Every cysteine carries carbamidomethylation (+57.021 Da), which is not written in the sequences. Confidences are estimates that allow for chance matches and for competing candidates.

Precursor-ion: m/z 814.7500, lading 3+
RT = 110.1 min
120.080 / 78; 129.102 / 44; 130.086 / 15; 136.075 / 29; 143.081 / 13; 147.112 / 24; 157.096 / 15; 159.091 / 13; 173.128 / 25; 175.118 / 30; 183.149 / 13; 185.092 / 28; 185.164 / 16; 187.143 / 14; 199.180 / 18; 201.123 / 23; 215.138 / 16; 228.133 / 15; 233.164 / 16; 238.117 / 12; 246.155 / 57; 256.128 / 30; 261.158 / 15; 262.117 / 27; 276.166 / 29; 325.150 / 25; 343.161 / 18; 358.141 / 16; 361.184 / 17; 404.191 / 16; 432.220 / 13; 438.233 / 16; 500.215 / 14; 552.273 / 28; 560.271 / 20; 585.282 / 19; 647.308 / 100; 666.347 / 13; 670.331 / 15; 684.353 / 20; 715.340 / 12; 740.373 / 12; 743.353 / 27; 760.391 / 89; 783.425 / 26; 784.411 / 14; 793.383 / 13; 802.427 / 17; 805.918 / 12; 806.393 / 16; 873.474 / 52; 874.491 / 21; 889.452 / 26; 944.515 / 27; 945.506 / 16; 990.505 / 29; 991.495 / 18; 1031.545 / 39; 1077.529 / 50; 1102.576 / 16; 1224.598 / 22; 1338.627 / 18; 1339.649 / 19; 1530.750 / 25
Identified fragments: {"y1": 175.118, "y2": 246.155, "y3": 361.184, "y4": 432.220, "y5": 560.271, "y6": 647.308, "y7": 760.391, "y8": 873.474, "y9": 944.515, "y10": 1031.545, "y11": 1102.576, "y15": 1530.750, "b2": 185.092, "b3": 256.128, "b4": 343.161, "b6": 585.282, "b7": 684.353, "b8": 783.425, "b3-H2O": 238.117, "b4-H2O": 325.150, "b5-H2O": 438.233, "b7-H2O": 666.347, "b15-H2O^2": 740.373, "a2": 157.096, "a3": 228.133, "int(AA)": 143.081, "int(SI-CO)": 173.128, "int(SI)": 201.123, "int(PME)": 358.141, "int(PMEAA)": 500.215}
Candidate: SPASIEVVKPMEAASAILSQADAR as its M+1 isotope
Est. probability: 90%
Modifications: none
Intensity explained: 52%
Backbone bonds with an ion: 18 of 23
Taxon: Homo sapiens
Stretches of unproven order: S1-P2, I5-E6, P10-A13

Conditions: The sample comes from Homo sapiens. Sample details: run type: fraction series; strain: HEK293; material: cells; dose: 1 mg peptide; fraction: 03. The proteins were cleaved with trypsin. The data were collected using HCD fragmentation.